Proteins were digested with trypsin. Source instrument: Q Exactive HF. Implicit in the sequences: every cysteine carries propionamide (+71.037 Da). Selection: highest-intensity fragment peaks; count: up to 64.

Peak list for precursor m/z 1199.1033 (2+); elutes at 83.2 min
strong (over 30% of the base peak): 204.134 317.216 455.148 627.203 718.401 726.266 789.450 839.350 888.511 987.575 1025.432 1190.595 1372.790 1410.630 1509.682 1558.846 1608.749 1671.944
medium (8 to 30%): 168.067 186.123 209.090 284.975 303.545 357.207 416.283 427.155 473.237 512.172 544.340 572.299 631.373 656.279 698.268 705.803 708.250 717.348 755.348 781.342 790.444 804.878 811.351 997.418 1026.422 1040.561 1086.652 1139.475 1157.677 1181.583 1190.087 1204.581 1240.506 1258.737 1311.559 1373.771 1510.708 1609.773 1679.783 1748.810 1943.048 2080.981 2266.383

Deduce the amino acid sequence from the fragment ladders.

Since the precursor at m/z 1199.1033 has charge 2+, its neutral mass is 2396.192 Da.

y ions read from the C-terminal end; the starting point is water plus a proton (19.018):
y2 204.134: +185.116 = a mass that would fit G + K
y3 317.216: +113.082 = L/I
y4 416.283: +99.067 = V
y? 544.340: +128.057 = a mass that would fit Q, or A + G
y? 631.373: +87.033 = S
y? 718.401: +87.028 = S
y? 789.450: +71.049 = A
y? 888.511: +99.061 = V
y? 987.575: +99.064 = V
y? 1086.652: +99.077 = V
y? 1157.677: +71.025 = A
y? 1258.737: +101.060 = T
y? 1372.790: +114.053 = N
y? 1671.944: +299.154 = a mass that would fit L/I + W
y? 1943.048: +271.104 = a mass that would fit C(+71.04) + P
The whole peptide (MH+) lies 454.15 above the last y ion, matching an unread stretch

b series read N-terminus first; origin at a proton (1.007):
b? 455.148: +454.141 = an unread stretch
b? 512.172: +57.024 = G
b? 627.203: +115.031 = D
b? 726.266: +99.063 = V
b? 839.350: +113.084 = L/I
b? 1025.432: +186.082 = W
b? 1139.475: +114.043 = N
b? 1240.506: +101.031 = T
b? 1311.559: +71.053 = A
b? 1410.630: +99.071 = V
b? 1509.682: +99.052 = V
b? 1608.749: +99.067 = V
b? 1679.783: +71.034 = A
b? 2080.981: +401.198 = an unread stretch
Mass difference, last b ion to MH+ minus H2O: 298.21 = an unread stretch

That gives [gap 454.141]GDVLWNTAVVVASS[gap 128.057]VL[gap 185.116]; these steps do not settle the rest. Mass does not tell L from I, so L stands for either.

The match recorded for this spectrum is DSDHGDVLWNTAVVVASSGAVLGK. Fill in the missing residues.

454.141 = DSDH (calculated 454.145)
128.057 = GA (calculated 128.059)
185.116 = GK (calculated 185.116)
Whole peptide: calculated 2396.197 Da, measured 2396.192.

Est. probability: 99%
Assigned peaks: 726.27: b7 | 839.35: b8 | 789.45: y9 | 627.20: b6 | 1558.85: y16 | 1025.43: b9 | 1190.60: precursor-NH3 2+ | 1410.63: b13 | 1372.79: y15 | 888.51: y10 | 1671.94: y17 | 987.58: y11 | 718.40: y8 | 317.22: y3 | 1509.68: b14 | 455.15: b4 | 204.13: y2 | 1608.75: b15 | 1311.56: b12 | 1190.09: precursor-H2O 2+ | 1258.74: y14 | 631.37: y7 | 1157.68: y13 | 698.27: a7 | 1679.78: b16 | 705.80: b13 2+ | 544.34: y6 | 1139.48: b10 | 416.28: y4 | 512.17: b5 | 1240.51: b11 | 427.16: a4 | 1040.56: y21 2+ | 755.35: b14 2+ | 1086.65: y12 | 2080.98: b21 | 1943.05: y20 | 804.88: b15 2+ | 708.25: b7-H2O | 1748.81: b17-H2O | 811.35: a8 | 656.28: b12 2+ | 186.12: y2-H2O